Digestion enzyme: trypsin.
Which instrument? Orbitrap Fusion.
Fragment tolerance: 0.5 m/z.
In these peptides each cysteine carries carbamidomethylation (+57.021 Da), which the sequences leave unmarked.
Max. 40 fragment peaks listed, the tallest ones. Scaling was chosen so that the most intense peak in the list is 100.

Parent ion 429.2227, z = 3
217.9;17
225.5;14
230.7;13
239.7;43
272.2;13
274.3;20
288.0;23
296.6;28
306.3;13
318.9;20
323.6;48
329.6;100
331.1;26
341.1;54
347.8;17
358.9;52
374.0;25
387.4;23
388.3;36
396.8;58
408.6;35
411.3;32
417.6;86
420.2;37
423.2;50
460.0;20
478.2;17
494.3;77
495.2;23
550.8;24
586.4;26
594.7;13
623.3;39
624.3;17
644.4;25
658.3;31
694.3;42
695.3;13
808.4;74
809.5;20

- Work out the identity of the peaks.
  y3 at 331.1, y4 at 494.3, y5 at 623.3, y6 at 694.3, y6++ at 347.8, y7 at 808.4, y11++ at 594.7, b5++ at 239.7, b6++ at 296.6, b8++ at 396.8, b5 or b9++ at 478.2, p-H2O+++ at 423.2, y4 isotope at 495.2, y5 isotope at 624.3, y6 isotope at 695.3, y7 isotope at 809.5

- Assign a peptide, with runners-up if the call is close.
  PAHTANAEYIAK (99%)